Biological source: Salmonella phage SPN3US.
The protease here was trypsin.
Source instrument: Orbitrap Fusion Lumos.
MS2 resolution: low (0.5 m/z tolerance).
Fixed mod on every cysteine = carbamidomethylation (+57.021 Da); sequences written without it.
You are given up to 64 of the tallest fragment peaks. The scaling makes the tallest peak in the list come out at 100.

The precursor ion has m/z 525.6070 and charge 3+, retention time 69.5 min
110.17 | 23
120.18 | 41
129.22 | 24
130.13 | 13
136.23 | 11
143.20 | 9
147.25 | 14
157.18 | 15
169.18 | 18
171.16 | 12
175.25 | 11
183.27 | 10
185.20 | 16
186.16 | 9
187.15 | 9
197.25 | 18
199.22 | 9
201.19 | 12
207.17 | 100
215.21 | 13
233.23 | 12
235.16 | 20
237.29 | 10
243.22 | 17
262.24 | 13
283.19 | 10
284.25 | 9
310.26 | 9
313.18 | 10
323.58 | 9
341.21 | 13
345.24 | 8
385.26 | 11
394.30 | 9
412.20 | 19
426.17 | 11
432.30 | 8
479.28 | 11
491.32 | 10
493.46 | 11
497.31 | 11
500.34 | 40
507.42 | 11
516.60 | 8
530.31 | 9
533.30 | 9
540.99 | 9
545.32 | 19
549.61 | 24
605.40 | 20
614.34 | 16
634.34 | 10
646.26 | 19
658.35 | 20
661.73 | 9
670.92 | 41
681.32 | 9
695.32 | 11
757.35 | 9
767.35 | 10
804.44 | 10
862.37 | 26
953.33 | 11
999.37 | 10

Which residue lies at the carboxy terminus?
That is lysine (K).

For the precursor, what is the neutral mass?
1573.799 Da, where the mass equals 3 times (m/z − 1.00728).

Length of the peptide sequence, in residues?
Residues: 14.

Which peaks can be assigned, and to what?
110.17 imm(H)
120.18 imm(F)
147.25 y1
207.17 a2
235.16 b2
262.24 y2
432.30 y4
500.34 y9^2
533.30 y5
614.34 y11^2
646.26 y6
670.92 y12^2
695.32 b6-18
862.37 y8
999.37 y9

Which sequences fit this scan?
SFIEVHSEITGLDK, 99%

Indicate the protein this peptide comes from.
Putative virion structural protein 24 (SPN3US_0255, G5DEZ8), residues 78 to 91.

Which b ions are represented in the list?
b2.

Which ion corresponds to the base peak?
The annotation at m/z 207.17 is a2, which stands for the first 2 residues (SF), charge 1+, minus CO.

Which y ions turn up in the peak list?
y1, y2, y4, y5, y6, y8, y9, y11 and y12.